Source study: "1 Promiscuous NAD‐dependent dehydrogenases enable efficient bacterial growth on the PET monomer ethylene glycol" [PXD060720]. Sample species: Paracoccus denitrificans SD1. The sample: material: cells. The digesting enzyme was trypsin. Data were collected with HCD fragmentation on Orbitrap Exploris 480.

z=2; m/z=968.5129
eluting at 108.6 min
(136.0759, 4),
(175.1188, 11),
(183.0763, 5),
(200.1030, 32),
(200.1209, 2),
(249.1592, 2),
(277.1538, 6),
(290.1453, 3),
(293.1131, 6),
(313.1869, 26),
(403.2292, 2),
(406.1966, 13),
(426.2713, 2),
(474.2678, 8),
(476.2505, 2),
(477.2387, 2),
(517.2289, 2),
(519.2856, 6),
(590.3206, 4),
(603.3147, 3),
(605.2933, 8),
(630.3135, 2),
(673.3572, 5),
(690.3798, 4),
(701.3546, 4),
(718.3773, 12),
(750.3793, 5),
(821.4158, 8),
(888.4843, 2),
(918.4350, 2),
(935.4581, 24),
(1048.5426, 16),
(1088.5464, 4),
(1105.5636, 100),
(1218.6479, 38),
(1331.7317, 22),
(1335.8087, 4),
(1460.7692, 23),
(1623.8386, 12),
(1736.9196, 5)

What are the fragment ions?
136.08 is immonium Y; 175.12 is y1; 183.08 is b2-NH3; 200.10 is b2; 249.16 is internal LY-CO; 277.15 is internal LY; 290.15 is y2; 293.11 is internal YE; 313.19 is b3; 403.23 is y3; 406.20 is internal LYE; 474.27 is y4; 476.25 is b4; 603.31 is y5; 605.29 is b5; 690.38 is a6; 701.35 is b6-NH3; 718.38 is b6; 750.38 is y6; 821.42 is y7; 888.48 is b8; 918.44 is y8-NH3; 935.46 is y8; 1048.54 is y9; 1088.55 is y10-NH3; 1105.56 is y10; 1218.65 is y11; 1331.73 is y12; 1460.77 is y13; 1623.84 is y14; 1736.92 is y15

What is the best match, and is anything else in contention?
AQLYELIGLNAFEALDR
Reliability: 99%